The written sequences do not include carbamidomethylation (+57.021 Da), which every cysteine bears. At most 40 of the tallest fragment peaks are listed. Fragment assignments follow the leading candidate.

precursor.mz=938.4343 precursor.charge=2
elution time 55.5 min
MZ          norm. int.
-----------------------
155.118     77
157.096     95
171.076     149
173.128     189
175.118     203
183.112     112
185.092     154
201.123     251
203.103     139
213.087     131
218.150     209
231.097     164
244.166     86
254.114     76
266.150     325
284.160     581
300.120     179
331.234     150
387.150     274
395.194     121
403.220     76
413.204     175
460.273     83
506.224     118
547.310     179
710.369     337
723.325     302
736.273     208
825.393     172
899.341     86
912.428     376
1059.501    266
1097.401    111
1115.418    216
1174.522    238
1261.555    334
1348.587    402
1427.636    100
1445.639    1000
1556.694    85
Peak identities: [(1445.639, "y_13"), (284.160, "b_3-H2O"), (1348.587, "y_12"), (912.428, "y_8"), (710.369, "y_6"), (1261.555, "y_11"), (723.325, "y_13^2"), (387.150, "PSSD internal"), (1059.501, "y_9"), (201.123, "b_2"), (1174.522, "y_10"), (218.150, "y_2"), (173.128, "a_2"), (547.310, "y_5"), (413.204, "b_4-H2O"), (825.393, "y_7"), (231.097, "TE internal"), (185.092, "PS internal"), (331.234, "y_3"), (203.103, "TE-CO internal"), (213.087, "TE-H2O internal"), (183.112, "b_2-H2O"), (1427.636, "y_13-H2O"), (157.096, "PS-CO internal"), (460.273, "y_4")]
Peptide: LSTEPSSDFSDYSEIAK
Estimated confidence: 99%
Calculated monoisotopic mass: 1874.8422 Da
Mass error: +6.3 ppm
Share of listed intensity explained: 75%
Backbone bonds with an ion: 13 of 16
From protein: Reticulon (RTN4, A0A6J2FHS8)
Residues: 710-726
Stretches of unproven order: L1-S2, T3-E4, A16-K17

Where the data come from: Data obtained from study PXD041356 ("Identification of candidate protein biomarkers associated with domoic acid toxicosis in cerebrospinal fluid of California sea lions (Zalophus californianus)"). Sample source (organism): Zalophus californianus. Protease used: trypsin. Tandem mass spectra were obtained on Orbitrap Fusion Lumos.